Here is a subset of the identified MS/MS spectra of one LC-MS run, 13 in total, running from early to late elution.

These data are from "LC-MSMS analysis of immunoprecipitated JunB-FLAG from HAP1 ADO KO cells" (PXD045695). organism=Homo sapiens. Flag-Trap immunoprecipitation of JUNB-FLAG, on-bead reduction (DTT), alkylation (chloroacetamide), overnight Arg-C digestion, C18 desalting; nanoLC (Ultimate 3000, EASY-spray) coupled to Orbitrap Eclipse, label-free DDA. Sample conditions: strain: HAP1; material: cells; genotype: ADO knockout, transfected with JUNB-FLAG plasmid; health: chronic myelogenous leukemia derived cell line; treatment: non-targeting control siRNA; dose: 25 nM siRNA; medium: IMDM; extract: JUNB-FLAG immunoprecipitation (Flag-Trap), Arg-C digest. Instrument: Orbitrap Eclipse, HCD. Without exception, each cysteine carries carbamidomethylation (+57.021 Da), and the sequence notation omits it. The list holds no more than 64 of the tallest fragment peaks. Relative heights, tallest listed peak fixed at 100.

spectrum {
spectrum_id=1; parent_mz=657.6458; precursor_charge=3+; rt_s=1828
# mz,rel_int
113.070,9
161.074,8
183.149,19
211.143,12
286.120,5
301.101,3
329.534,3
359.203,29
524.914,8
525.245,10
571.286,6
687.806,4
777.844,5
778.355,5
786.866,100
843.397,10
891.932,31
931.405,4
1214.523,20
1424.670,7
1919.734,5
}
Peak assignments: 786.866 [y15++], 891.932 [y17++], 359.203 [y3+], 183.149 [internal-PL-CO], 211.143 [internal-PL], 843.397 [y16++], 161.074 [a2+], 571.286 [y5+], 778.355 [y15-NH3++], 286.120 [b3+], 687.806 [y13++]
Leading candidate: GMPLPTSSRDASEAPDPSR (confidence 90%)
PTMs: none
Monoisotopic mass: 1969.9164 Da
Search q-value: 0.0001

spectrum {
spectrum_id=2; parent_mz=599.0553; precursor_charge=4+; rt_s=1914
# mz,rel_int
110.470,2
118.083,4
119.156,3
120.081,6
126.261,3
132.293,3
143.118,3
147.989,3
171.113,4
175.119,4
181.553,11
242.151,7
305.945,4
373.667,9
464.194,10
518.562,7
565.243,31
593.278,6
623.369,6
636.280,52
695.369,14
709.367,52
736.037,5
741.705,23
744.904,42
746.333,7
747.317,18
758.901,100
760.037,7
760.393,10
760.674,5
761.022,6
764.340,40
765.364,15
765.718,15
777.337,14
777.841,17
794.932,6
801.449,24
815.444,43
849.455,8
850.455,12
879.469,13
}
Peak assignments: 758.901 [b14++], 709.367 [b13++], 636.280 [y5+], 815.444 [b15++], 764.340 [y6+], 565.243 [y4+], 741.705 [y19+++], 747.317 [y6-NH3+], 879.469 [b16++], 464.194 [y3+], 373.667 [y6-H2O++], 242.151 [internal-LQ], 746.333 [y6-H2O+], 171.113 [b2+], 175.119 [y1+], 143.118 [a2+]
Leading candidate: VALGREQSAREGYVLQATCER (confidence 90%)
PTMs: only the fixed ones
Monoisotopic mass: 2392.1917 Da
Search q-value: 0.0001

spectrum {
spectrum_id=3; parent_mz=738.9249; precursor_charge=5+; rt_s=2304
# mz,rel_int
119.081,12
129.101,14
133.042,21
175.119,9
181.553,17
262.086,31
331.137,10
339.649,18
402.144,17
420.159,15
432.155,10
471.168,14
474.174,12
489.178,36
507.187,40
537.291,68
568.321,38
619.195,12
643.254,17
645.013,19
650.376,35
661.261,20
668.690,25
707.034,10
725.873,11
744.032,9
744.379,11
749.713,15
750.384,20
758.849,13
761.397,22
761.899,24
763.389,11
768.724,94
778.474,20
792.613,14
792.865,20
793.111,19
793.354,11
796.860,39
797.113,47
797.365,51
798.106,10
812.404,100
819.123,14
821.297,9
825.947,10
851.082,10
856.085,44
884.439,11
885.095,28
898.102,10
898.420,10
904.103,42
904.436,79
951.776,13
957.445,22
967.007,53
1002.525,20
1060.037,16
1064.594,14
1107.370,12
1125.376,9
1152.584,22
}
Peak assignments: 812.404 [y23+++], 768.724 [y22+++], 904.436 [y26+++ iso1], 537.291 [y4+], 967.007 [y18++], 856.085 [y24+++], 904.103 [y26+++], 507.187 [b5+], 568.321 [y11++], 489.178 [b5-H2O+], 650.376 [y5+], 262.086 [b2+], 885.095 [y25+++], 668.690 [y19+++], 761.899 [y15++ iso1], 957.445 [y27+++], 1152.584 [y22++], 761.397 [y15++], 133.042 [imm C(cam)], 1002.525 [y19++], 778.474 [y6+], 661.261 [b7+], 645.013 [y18+++], 643.254 [b7-H2O+], 402.144 [b4-H2O+], 1060.037 [y20++], 420.159 [b4+], 749.713 [y21+++], 1064.594 [y10+], 619.195 [internal-PGCCGS], 1107.370 [b11-H2O+], 725.873 [y14++], 707.034 [y20+++], 432.155 [internal-MGQD], 821.297 [b8+], 175.119 [y1+], 1125.376 [b11+]
Leading candidate: TCSASPGCCGSMMGQDAPWKAEADAGGTAKLPHQR (confidence 99%)
PTMs: only the fixed ones
Monoisotopic mass: 3689.5902 Da
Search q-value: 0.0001

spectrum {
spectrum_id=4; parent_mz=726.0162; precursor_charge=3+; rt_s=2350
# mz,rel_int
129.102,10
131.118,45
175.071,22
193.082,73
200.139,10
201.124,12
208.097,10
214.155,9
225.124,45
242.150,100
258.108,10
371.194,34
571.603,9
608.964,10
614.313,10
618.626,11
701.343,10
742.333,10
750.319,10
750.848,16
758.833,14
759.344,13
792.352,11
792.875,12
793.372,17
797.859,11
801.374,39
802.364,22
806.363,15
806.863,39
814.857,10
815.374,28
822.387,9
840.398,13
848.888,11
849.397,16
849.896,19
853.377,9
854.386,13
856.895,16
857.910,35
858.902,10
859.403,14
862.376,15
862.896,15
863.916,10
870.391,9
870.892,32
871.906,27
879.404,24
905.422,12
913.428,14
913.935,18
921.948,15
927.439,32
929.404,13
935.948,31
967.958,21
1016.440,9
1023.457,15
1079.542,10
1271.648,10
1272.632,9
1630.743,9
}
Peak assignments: 242.150 [b2+], 193.082 [y2+], 225.124 [b2-NH3+], 371.194 [b3+], 870.892 [b14-NH3++], 927.439 [b15-NH3++], 935.948 [b15++], 879.404 [b14++], 175.071 [y2-H2O+], 967.958 [y16++], 1023.457 [y17-NH3++], 905.422 [b7+], 792.352 [b6+], 1271.648 [y11+], 822.387 [b13++], 870.391 [b14-H2O++], 214.155 [a2+]
Leading candidate: IQEFCNLHQSKEENLISS (confidence 90%)
PTMs: only the fixed ones
Monoisotopic mass: 2175.0266 Da
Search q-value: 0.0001

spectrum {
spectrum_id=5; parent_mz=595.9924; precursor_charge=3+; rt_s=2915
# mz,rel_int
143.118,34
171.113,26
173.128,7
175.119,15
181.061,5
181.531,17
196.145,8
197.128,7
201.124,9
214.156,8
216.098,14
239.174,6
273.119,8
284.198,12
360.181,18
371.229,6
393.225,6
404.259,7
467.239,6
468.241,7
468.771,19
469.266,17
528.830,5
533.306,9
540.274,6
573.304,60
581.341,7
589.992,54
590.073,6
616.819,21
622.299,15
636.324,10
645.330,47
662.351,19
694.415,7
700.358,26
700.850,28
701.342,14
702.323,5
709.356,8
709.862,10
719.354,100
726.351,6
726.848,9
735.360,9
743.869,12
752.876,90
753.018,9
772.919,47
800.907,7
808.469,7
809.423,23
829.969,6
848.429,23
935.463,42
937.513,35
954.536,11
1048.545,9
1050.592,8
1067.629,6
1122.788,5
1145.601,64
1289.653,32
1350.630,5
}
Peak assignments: 719.354 [y6+], 589.992 [precursor-H2O+++], 772.919 [y13++], 937.513 [b8-NH3+], 468.771 [b8-H2O++], 360.181 [y6++], 469.266 [b8-NH3++], 622.299 [y5+], 175.119 [y1+], 701.342 [y6-H2O+], 954.536 [b8+], 214.156 [a2+], 1050.592 [b9-NH3+], 581.341 [b5-NH3+], 808.469 [b7-NH3+], 1067.629 [b9+], 702.323 [y6-NH3+]
Leading candidate: QLSLRINELPSTMQR (confidence 90%)
PTMs: none
Monoisotopic mass: 1784.9567 Da
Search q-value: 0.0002
Looks chimeric with: GLLSQGSPLSWEETKR (3+, m/z 596.65): 171.113 [b2+], 284.198 [b3+], 371.229 [b4+], 533.306 [y4+], 662.351 [y5+], 848.429 [y6+], 935.463 [y7+], 1048.545 [y8+], 1145.601 [y9+], 1289.653 [y11+]

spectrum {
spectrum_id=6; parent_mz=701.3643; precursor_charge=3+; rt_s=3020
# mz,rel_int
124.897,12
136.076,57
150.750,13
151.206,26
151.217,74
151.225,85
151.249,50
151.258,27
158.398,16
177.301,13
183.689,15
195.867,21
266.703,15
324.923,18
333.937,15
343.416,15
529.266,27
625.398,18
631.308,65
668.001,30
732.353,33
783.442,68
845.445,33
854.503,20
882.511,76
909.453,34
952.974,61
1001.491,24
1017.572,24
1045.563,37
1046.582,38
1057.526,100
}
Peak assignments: 1057.526 [y9+], 882.511 [b8+], 783.442 [b7+], 631.308 [y5+], 136.076 [imm Y], 1045.563 [b9+], 732.353 [y6+], 845.445 [y7+], 529.266 [y9++]
Leading candidate: LRAALEEVYPDLTPEETR (confidence 90%)
PTMs: none
Monoisotopic mass: 2101.0691 Da
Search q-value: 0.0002

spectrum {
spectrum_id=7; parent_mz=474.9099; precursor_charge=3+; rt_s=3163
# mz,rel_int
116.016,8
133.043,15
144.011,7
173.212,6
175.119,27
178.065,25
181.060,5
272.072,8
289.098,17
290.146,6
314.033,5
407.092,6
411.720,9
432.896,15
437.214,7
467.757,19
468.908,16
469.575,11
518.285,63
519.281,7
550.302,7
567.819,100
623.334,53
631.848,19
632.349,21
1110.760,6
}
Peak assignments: 567.819 [y9++], 518.285 [y8++], 623.334 [y10-NH3++], 175.119 [y1+], 632.349 [y10++ iso1], 467.757 [y7++], 631.848 [y10++], 289.098 [b2+], 468.908 [precursor-H2O+++], 133.043 [a1+], 272.072 [b2-NH3+], 550.302 [y4+], 437.214 [y3+], 290.146 [y2+]
Leading candidate: CQVTLRDLFDR (confidence 99%)
PTMs: only the fixed ones
Monoisotopic mass: 1421.7085 Da
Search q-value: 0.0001

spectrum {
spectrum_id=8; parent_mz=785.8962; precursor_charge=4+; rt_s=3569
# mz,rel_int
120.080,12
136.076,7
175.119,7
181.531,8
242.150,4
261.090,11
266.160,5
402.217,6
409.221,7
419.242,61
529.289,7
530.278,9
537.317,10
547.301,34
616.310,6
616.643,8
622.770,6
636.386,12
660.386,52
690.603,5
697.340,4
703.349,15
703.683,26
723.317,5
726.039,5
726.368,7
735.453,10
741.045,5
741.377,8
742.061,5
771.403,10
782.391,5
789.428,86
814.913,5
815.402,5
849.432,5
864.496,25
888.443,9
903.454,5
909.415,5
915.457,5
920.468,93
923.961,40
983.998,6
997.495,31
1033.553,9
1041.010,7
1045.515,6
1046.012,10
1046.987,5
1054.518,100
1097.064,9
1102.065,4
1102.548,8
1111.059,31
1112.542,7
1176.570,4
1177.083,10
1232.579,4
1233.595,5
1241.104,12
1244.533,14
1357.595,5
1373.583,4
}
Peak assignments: 1054.518 [b19++], 920.468 [y7+], 789.428 [y6+], 419.242 [y3+], 660.386 [y5+], 923.961 [b17++], 547.301 [y4+], 1111.059 [b20++], 997.495 [b18++], 703.683 [b19+++ iso1], 864.496 [b8+], 703.349 [b19+++], 1241.104 [b22++], 120.080 [imm F], 636.386 [b6+], 261.090 [internal-ME], 735.453 [b7+], 537.317 [b5+], 1046.012 [b19-NH3++], 888.443 [b16++], 1033.553 [y8+], 530.278 [y4-NH3+], 741.377 [b20+++ iso1], 1102.548 [b20-NH3++], 616.643 [b17+++ iso1], 175.119 [y1+], 529.289 [y4-H2O+], 409.221 [b4+], 402.217 [y3-NH3+], 1045.515 [b19-H2O++], 616.310 [b17+++], 814.913 [b15++], 741.045 [b20+++], 266.160 [internal-HK], 1176.570 [b21++], 1232.579 [b22-NH3++], 242.150 [internal-IQ]
Leading candidate: GTIHKVVEPGEQEHSFAFNIMEIQPFR (confidence 99%)
PTMs: none
Monoisotopic mass: 3139.5549 Da
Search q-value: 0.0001

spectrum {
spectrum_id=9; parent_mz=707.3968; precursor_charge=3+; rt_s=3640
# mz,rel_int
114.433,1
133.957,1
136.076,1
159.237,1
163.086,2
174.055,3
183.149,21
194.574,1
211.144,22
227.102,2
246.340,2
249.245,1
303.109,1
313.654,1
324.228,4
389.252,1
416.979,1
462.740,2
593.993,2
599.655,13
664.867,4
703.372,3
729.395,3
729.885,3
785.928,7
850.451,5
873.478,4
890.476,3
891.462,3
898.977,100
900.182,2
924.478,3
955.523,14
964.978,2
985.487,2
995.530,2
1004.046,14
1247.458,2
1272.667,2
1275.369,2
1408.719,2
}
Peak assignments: 898.977 [y16++], 211.144 [b2+], 183.149 [a2+], 1004.046 [y18++], 955.523 [y17++], 599.655 [y16+++], 785.928 [y14++], 850.451 [y15++], 664.867 [y12++], 324.228 [b3+], 873.478 [y8+], 703.372 [y6+], 729.395 [y13++], 995.530 [y18-NH3++], 227.102 [internal-PE], 389.252 [y3+]
Leading candidate: IPIPELEARIDAVNAETIR (confidence 99%)
PTMs: none
Monoisotopic mass: 2119.1637 Da
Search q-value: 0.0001

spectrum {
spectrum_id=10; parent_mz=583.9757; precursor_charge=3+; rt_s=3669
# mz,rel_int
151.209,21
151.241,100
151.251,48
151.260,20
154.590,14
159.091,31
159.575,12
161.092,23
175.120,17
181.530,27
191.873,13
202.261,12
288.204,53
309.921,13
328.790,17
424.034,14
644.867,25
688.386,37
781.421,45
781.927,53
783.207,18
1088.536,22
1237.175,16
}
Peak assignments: 781.927 [y13++ iso1], 288.204 [y2+], 781.421 [y13++], 688.386 [y12++], 159.091 [imm W], 644.867 [y11++], 161.092 [a2+], 175.120 [y1+]
Leading candidate: TSWSTVTRDLVTDLR (confidence 90%)
PTMs: none
Monoisotopic mass: 1748.9057 Da
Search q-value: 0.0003

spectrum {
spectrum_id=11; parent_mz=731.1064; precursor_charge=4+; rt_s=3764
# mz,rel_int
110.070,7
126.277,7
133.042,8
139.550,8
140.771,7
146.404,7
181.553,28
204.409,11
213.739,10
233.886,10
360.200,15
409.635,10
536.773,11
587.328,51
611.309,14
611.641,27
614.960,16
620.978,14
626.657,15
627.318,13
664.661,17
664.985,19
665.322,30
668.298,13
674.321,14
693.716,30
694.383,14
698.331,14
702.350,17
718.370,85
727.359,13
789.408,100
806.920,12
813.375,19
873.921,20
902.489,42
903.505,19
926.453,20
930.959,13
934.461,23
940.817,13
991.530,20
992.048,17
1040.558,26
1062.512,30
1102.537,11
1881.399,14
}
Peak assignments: 789.408 [y7+], 718.370 [y6+], 587.328 [y5+], 902.489 [y8+], 1062.512 [y9+], 934.461 [b8+], 873.921 [b14++], 360.200 [y3+], 1102.537 [b18++], 133.042 [imm C(cam)], 110.070 [imm H]
Leading candidate: IGPKEDFFHCLKCNLCLAMNLQGR (confidence 90%)
PTMs: only the fixed ones
Monoisotopic mass: 2920.3969 Da
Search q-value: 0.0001

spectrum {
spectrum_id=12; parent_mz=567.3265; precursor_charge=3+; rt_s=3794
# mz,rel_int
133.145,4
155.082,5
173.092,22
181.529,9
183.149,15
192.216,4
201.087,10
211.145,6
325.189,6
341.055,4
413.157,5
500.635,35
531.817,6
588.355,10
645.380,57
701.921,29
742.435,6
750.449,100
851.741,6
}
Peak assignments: 750.449 [y12++], 645.380 [y10++], 500.635 [y12+++], 701.921 [y11++], 173.092 [a2+], 183.149 [internal-PL-CO], 588.355 [y9++], 201.087 [b2+], 531.817 [y8++], 742.435 [y6-NH3+], 325.189 [internal-PLN], 211.145 [internal-PL]
Leading candidate: AEPLNLFRPFVLQR (confidence 90%)
PTMs: none
Monoisotopic mass: 1698.9570 Da
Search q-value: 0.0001

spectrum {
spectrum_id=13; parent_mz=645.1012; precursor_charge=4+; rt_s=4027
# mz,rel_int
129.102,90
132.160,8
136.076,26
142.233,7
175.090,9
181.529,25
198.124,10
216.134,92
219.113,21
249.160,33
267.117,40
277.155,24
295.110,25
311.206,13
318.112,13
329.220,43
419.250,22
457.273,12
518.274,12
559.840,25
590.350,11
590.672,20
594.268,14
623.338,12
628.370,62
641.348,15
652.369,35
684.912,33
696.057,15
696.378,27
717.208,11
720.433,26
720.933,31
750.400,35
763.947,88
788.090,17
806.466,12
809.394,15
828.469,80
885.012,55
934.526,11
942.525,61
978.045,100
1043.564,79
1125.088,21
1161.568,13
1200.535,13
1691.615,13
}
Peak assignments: 978.045 [y17++], 216.134 [b2+], 763.947 [y13++], 828.469 [y14++], 1043.564 [y18++], 628.370 [y10++], 942.525 [y16++], 885.012 [y15++], 329.220 [b3+], 267.117 [internal-YM-CO], 652.369 [y17+++], 750.400 [y19+++], 684.912 [y11++], 249.160 [internal-IY-CO], 720.933 [y12++ iso1], 720.433 [y12++], 136.076 [imm Y], 559.840 [y9++], 295.110 [internal-YM], 277.155 [internal-IY], 419.250 [y10+++], 1125.088 [y19++], 788.090 [y20+++], 809.394 [b7+], 311.206 [b3-H2O+], 318.112 [internal-MAD], 198.124 [b2-H2O+]
Leading candidate: SKIYMADLESALHYILRIEVGR (confidence 99%)
PTMs: none
Monoisotopic mass: 2576.3785 Da
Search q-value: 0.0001